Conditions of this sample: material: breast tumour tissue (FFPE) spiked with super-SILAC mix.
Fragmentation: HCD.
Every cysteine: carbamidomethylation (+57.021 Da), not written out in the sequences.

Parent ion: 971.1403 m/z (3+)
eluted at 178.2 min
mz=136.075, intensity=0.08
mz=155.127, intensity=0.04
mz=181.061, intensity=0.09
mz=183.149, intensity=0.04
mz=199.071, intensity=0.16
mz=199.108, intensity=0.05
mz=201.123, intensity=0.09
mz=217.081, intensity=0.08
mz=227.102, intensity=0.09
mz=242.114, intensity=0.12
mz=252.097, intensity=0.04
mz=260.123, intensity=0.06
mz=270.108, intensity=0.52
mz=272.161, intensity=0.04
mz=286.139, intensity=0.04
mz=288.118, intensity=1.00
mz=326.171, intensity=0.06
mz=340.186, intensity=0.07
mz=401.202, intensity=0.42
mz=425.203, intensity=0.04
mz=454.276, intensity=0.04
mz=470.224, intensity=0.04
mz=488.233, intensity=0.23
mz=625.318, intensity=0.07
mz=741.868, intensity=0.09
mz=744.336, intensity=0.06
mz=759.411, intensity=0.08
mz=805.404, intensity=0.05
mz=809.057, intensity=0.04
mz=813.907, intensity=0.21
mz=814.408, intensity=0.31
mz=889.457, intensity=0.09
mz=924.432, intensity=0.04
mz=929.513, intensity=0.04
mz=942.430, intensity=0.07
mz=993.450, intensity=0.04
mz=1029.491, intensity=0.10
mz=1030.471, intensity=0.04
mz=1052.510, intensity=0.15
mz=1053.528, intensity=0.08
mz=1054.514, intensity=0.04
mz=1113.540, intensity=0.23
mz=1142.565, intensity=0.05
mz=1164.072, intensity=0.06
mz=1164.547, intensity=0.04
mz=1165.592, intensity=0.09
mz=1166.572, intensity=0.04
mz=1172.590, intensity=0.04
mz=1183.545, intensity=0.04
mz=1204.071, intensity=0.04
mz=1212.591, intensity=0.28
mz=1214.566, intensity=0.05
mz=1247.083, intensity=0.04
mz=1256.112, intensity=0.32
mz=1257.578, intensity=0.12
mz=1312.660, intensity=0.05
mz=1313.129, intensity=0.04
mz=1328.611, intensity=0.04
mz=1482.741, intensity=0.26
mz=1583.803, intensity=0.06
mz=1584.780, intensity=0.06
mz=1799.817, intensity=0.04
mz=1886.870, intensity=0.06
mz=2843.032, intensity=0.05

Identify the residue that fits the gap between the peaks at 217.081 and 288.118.
Delta = 71.037; match: alanine (A) (residue mass 71.037).

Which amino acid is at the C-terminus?
Lysine, symbol K.

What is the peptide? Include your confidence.
[+42.0106]-SSAISPTPEISSETPGYIYSSNFHAVK
Est. probability: 99%

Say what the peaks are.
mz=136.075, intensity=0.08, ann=Y immonium
mz=155.127, intensity=0.04, ann=none
mz=181.061, intensity=0.09, ann=none
mz=183.149, intensity=0.04, ann=none
mz=199.071, intensity=0.16, ann=b2-H2O
mz=199.108, intensity=0.05, ann=internal-PT
mz=201.123, intensity=0.09, ann=internal-IS
mz=217.081, intensity=0.08, ann=b2
mz=227.102, intensity=0.09, ann=internal-PE
mz=242.114, intensity=0.12, ann=none
mz=252.097, intensity=0.04, ann=none
mz=260.123, intensity=0.06, ann=a3
mz=270.108, intensity=0.52, ann=b3-H2O
mz=272.161, intensity=0.04, ann=internal-SAI
mz=286.139, intensity=0.04, ann=internal-SPT
mz=288.118, intensity=1.00, ann=b3
mz=326.171, intensity=0.06, ann=none
mz=340.186, intensity=0.07, ann=internal-PEI
mz=401.202, intensity=0.42, ann=b4
mz=425.203, intensity=0.04, ann=internal-PTPE
mz=454.276, intensity=0.04, ann=y4
mz=470.224, intensity=0.04, ann=b5-H2O
mz=488.233, intensity=0.23, ann=b5
mz=625.318, intensity=0.07, ann=internal-PTPEIS
mz=741.868, intensity=0.09, ann=y13++
mz=744.336, intensity=0.06, ann=none
mz=759.411, intensity=0.08, ann=none
mz=805.404, intensity=0.05, ann=none
mz=809.057, intensity=0.04, ann=none
mz=813.907, intensity=0.21, ann=none
mz=814.408, intensity=0.31, ann=none
mz=889.457, intensity=0.09, ann=y8
mz=924.432, intensity=0.04, ann=none
mz=929.513, intensity=0.04, ann=none
mz=942.430, intensity=0.07, ann=none
mz=993.450, intensity=0.04, ann=none
mz=1029.491, intensity=0.10, ann=none
mz=1030.471, intensity=0.04, ann=none
mz=1052.510, intensity=0.15, ann=y9
mz=1053.528, intensity=0.08, ann=none
mz=1054.514, intensity=0.04, ann=none
mz=1113.540, intensity=0.23, ann=y20++
mz=1142.565, intensity=0.05, ann=none
mz=1164.072, intensity=0.06, ann=y21++
mz=1164.547, intensity=0.04, ann=none
mz=1165.592, intensity=0.09, ann=y10
mz=1166.572, intensity=0.04, ann=none
mz=1172.590, intensity=0.04, ann=none
mz=1183.545, intensity=0.04, ann=none
mz=1204.071, intensity=0.04, ann=y22-NH3++
mz=1212.591, intensity=0.28, ann=y22++
mz=1214.566, intensity=0.05, ann=none
mz=1247.083, intensity=0.04, ann=y23-H2O++
mz=1256.112, intensity=0.32, ann=y23++
mz=1257.578, intensity=0.12, ann=none
mz=1312.660, intensity=0.05, ann=y24++
mz=1313.129, intensity=0.04, ann=none
mz=1328.611, intensity=0.04, ann=b13
mz=1482.741, intensity=0.26, ann=y13
mz=1583.803, intensity=0.06, ann=y14
mz=1584.780, intensity=0.06, ann=none
mz=1799.817, intensity=0.04, ann=none
mz=1886.870, intensity=0.06, ann=y17
mz=2843.032, intensity=0.05, ann=none

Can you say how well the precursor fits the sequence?
The theoretical m/z is 971.1381, which gives an error of +2.3 ppm.

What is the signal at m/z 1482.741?
You are looking at y13 at m/z 1482.741, which corresponds to the last 13 residues (PGYIYSSNFHAVK), charge 1+.